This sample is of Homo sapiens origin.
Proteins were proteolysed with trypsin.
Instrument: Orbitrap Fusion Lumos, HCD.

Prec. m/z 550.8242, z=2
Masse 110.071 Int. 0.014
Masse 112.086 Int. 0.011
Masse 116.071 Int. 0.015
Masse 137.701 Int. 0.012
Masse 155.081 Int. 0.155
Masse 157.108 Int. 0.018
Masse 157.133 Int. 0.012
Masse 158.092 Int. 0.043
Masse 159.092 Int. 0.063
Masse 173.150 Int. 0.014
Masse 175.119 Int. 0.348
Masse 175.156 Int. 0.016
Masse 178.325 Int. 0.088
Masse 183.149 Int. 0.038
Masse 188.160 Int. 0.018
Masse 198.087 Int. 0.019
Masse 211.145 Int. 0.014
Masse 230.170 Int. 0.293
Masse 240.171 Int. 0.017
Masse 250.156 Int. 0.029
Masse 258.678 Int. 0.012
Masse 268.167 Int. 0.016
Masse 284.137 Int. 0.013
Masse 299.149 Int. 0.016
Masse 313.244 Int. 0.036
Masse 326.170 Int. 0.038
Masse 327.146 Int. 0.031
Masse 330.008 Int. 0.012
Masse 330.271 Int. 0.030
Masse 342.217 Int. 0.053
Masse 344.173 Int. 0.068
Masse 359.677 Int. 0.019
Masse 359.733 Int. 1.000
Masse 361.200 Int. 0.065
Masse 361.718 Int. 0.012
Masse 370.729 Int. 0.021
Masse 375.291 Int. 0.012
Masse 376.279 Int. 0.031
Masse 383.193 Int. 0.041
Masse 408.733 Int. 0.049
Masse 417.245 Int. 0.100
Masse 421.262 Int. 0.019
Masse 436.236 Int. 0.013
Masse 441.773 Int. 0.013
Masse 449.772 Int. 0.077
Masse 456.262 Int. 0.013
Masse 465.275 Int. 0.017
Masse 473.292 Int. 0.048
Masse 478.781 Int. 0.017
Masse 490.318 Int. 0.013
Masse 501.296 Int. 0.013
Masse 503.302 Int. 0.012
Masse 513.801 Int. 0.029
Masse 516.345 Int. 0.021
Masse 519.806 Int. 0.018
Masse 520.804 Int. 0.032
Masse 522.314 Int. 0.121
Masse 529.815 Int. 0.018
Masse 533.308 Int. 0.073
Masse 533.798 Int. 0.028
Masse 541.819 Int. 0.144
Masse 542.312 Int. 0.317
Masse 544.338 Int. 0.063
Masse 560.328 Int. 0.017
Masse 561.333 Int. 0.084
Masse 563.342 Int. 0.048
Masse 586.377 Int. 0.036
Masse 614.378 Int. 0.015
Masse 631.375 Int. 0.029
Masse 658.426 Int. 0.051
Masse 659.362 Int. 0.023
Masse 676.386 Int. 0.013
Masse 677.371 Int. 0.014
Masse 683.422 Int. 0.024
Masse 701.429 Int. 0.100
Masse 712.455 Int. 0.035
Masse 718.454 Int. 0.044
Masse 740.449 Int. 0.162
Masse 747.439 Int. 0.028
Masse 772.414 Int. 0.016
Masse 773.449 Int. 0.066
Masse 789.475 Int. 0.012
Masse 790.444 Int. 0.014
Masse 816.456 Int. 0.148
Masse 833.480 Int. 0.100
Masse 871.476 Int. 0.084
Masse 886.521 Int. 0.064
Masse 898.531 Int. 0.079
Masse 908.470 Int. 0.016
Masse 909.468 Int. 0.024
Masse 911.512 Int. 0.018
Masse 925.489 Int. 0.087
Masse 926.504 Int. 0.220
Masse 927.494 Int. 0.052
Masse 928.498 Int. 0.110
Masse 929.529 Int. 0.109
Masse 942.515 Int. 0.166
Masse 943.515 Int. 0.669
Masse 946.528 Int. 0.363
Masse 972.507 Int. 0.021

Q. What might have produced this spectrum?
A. GPLDK[+229.1629]WR (0.98)

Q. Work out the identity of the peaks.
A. 112.09 Imm-R-NH3; 155.08 b2; 157.11 y1-H2O; 158.09 y1-NH3; 159.09 Imm-W; 175.12 y1; 230.17 intact tag; 240.17 a3; 250.16 b3-H2O; 268.17 b3; 326.17 internal-PLD; 344.17 y2-NH3; 361.20 y2; 370.73 b5++; 383.19 b4; 408.73 y4-NH3++; 417.25 y4++; 465.28 y5-NH3++; 513.80 y6-NH3++; 522.31 y6++; 541.82 precursor-H2O++; 542.31 precursor-NH3++; 586.38 internal-LDK[+229.1629]; 701.43 y3-NH3; 712.46 a5; 718.45 y3; 740.45 b5; 816.46 y4-NH3; 833.48 y4

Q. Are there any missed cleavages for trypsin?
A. The number of missed sites is 1: after K5.

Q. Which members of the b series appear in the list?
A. b2, b3, b4 and b5.